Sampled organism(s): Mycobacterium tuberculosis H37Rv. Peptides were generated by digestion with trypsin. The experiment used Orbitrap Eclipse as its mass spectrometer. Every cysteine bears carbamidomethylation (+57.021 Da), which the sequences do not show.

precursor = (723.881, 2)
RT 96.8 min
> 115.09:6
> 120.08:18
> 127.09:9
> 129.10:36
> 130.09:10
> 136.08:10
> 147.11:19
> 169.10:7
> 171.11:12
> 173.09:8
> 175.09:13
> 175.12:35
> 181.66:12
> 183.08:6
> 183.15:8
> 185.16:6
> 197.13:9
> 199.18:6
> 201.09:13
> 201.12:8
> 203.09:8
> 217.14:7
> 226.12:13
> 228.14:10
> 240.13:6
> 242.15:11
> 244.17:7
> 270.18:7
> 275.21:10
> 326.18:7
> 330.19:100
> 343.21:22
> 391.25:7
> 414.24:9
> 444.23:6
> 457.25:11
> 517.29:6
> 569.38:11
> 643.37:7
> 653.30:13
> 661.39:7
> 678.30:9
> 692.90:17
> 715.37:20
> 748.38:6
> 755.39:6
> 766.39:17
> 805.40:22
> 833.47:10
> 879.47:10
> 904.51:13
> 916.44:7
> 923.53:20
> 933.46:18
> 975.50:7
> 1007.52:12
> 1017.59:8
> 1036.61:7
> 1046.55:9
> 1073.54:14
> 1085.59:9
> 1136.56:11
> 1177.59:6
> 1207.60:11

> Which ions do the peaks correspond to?
| m/z | ion |
|---|---|
| 136.08 | immonium Y |
| 171.11 | b2 |
| 175.12 | y1 |
| 240.13 | internal PAA |
| 270.18 | b3 |
| 414.24 | y4 |
| 715.37 | precursor-NH3^2+ |
| 748.38 | y8 |
| 805.40 | y9 |
| 916.44 | y10-NH3 |
| 933.46 | y10 |
| 1046.55 | y11 |
| 1177.59 | y12 |

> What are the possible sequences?
IGVMLQGGGGYPAAR
Conf.: 0.98

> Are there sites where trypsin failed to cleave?
No.